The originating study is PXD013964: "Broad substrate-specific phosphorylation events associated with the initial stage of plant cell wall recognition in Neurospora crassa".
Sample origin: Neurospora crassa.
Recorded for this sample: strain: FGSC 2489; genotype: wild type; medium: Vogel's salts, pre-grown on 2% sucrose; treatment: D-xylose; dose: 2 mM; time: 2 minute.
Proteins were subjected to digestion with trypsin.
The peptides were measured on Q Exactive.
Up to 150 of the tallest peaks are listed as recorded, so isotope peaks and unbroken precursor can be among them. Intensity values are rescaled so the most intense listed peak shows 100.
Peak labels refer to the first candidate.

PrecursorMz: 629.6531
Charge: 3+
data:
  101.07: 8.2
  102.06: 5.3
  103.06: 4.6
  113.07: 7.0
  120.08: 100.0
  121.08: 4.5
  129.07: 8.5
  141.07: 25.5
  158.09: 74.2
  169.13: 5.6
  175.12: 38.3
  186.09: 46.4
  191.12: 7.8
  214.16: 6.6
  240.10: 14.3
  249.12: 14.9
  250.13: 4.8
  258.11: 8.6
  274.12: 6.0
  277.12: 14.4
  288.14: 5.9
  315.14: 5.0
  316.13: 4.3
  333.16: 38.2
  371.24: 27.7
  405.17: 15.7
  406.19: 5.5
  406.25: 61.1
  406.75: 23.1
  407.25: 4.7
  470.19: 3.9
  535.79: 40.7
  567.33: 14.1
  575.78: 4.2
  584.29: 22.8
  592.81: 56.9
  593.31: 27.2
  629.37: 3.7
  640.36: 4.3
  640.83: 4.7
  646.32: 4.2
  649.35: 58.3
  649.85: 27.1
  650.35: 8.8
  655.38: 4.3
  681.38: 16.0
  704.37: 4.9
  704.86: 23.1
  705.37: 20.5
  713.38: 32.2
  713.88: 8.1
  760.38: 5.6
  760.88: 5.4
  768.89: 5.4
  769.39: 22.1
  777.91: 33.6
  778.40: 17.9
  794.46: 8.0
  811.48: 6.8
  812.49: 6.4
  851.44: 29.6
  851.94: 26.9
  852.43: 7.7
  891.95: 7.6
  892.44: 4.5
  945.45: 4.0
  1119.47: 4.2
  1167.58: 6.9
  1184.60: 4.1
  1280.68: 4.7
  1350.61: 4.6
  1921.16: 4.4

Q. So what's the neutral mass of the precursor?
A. 1885.937 Da, found by subtracting 1.00728 from the m/z and multiplying the difference by 3.

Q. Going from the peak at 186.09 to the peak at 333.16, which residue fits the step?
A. Gap: 147.07 | Match: phenylalanine (F) | Residue mass: 147.07

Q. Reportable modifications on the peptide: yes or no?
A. No, nothing to report.

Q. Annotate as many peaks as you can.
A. y1 = 175.12; y3 = 371.24; y7 = 811.48; y7(2+) = 406.25; y10(2+) = 535.79; y11 = 1184.60; y11(2+) = 592.81; y12(2+) = 649.35; y13(2+) = 713.38; y14(2+) = 777.91; y15(2+) = 851.44; b2 = 186.09; b3 = 333.16; y5-17 = 567.33; y6-17 = 681.38; y7-17 = 794.46; y11-17 = 1167.58; y11-17(2+) = 584.29; y12-17 = 1280.68; y12-18(2+) = 640.36; y13-18(2+) = 704.37; y13-17(2+) = 704.86; y14-18(2+) = 768.89; y14-17(2+) = 769.39; b3-18 = 315.14; b3-17 = 316.13; a2 = 158.09; int EQ-18 = 240.10; int FE-28 = 249.12; int EQ = 258.11; int FE = 277.12; int FEQ = 405.17; imm(Q) = 101.07; imm(E) = 102.06; imm(F) = 120.08; imm(F) iso1 = 121.08; int FE-28 iso1 = 250.13; y7(2+) iso1 = 406.75; y7(2+) iso2 = 407.25; y11(2+) iso1 = 593.31; y12(2+) iso1 = 649.85; y12(2+) iso2 = 650.35; y13-17(2+) iso1 = 705.37; y13(2+) iso1 = 713.88; y7 iso1 = 812.49; y15(2+) iso1 = 851.94; y15(2+) iso2 = 852.43

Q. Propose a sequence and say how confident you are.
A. NAFEQLNGSDLNGRPVR
Confidence: confident
Lower-ranked matches: none

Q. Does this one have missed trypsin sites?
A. Missed sites: 0.

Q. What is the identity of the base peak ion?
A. Peak at m/z 120.08, assigned imm(F): the immonium ion of phenylalanine.

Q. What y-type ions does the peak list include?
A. y1, y3, y7, y10, y11, y12, y13, y14 and y15.